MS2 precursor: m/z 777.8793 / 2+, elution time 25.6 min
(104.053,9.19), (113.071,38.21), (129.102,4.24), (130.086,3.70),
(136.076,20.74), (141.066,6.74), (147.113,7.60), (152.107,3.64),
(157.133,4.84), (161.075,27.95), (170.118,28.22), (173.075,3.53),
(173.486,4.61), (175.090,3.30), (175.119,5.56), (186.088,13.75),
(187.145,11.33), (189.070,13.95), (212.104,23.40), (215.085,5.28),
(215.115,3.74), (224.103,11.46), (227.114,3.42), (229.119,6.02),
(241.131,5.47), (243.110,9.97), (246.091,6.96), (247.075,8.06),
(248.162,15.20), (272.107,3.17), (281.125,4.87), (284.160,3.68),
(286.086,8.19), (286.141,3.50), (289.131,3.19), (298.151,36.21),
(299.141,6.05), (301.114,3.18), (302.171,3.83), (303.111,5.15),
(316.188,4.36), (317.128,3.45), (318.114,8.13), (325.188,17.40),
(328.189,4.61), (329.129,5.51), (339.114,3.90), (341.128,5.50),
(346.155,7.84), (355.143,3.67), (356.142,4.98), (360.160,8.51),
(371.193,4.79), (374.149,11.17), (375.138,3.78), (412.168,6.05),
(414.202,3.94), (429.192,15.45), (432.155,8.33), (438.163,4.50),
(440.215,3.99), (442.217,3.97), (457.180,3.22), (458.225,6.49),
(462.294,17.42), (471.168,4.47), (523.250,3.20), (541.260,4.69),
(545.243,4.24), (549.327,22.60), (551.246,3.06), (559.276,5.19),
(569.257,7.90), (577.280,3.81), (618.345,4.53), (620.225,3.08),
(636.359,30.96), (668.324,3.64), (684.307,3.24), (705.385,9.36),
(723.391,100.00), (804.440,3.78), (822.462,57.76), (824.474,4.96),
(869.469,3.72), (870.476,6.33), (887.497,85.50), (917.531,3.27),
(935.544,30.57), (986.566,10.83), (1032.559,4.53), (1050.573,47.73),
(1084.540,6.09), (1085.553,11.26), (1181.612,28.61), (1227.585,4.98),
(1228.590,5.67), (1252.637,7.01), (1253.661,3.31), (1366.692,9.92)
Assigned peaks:
147.113 → y1
248.162 → y2
462.294 → y3
549.327 → y4
636.359 → y5
723.391 → y6
822.462 → y7
935.544 → y8
1050.573 → y9
1181.612 → y10
1252.637 → y11
1366.692 → y13
189.070 → b2
246.091 → b3
303.111 → b4
374.149 → b5
620.225 → b7
129.102 → y1-H2O
130.086 → y1-NH3
618.345 → y5-H2O
705.385 → y6-H2O
804.440 → y7-H2O
917.531 → y8-H2O
1032.559 → y9-H2O
356.142 → b5-H2O
161.075 → a2
346.155 → a5
186.088 → int(GGA)
229.119 → int(DL)
247.075 → int(MD)
284.160 → int(SK(+86.04)-H2O)
302.171 → int(SK(+86.04))
316.188 → int(K(+86.04)T)
317.128 → int(MGGA)
318.114 → int(AMD)
328.189 → int(DLV)
360.160 → int(MDL)
104.053 → Imm-M
Top candidate: GMGGAMDLVSSSK(+86.04)TK
Probability correct: 0.90
Theoretical neutral mass: 1553.7429 Da
Mass error: +0.7 ppm
Cleavages seen: 13 of 14
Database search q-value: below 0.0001
Species: Mus musculus

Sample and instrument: Taxonomy: Mus musculus. Digestion was done with trypsin. The mass spectrometer used was Q Exactive Plus, with HCD as the fragmentation method.